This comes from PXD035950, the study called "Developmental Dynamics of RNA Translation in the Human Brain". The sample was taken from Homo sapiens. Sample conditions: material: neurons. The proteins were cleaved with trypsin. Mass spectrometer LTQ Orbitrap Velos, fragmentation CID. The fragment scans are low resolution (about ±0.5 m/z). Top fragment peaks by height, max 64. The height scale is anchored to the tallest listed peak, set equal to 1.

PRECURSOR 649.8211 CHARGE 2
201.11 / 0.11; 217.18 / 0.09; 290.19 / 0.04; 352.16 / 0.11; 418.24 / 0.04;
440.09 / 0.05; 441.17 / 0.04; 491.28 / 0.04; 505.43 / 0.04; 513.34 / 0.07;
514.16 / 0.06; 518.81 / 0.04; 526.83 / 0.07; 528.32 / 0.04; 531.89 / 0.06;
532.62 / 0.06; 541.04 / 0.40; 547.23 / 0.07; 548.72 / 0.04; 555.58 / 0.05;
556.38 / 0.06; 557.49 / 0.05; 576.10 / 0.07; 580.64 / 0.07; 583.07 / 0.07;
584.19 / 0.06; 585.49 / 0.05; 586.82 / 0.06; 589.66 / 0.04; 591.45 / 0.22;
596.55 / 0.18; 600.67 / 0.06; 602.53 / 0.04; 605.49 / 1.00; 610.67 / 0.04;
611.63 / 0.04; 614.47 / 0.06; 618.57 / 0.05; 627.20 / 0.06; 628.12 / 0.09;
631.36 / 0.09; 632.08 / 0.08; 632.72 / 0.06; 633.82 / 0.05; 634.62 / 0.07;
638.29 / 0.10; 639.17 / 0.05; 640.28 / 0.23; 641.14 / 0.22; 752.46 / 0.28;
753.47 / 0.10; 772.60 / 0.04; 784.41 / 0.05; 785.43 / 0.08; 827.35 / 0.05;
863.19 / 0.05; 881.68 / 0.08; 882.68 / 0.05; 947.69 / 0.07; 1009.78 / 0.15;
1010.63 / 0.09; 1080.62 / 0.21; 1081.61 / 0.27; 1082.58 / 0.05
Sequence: THLPGFVEQAEA
Estimated probability: 0.98
PTMs: none
Molecular formula: C58H87N15O19
Calculated monoisotopic mass: 1297.6303 Da
Precursor error: -2.0 ppm
Explained intensity: 42%
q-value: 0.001
Protein's organism: Homo sapiens
Order taken from the database: T1-L3, P4-V7
Interpreted peaks: {"290.19": "y3", "418.24": "y4", "547.23": "y5", "352.16": "b3", "752.46": "b7", "881.68": "b8", "1009.78": "b9", "1080.62": "b10", "541.04": "b10^2", "605.49": "b11^2", "201.11": "y2-H2O", "753.47": "b7 isotope", "882.68": "b8 isotope", "1010.63": "b9 isotope"}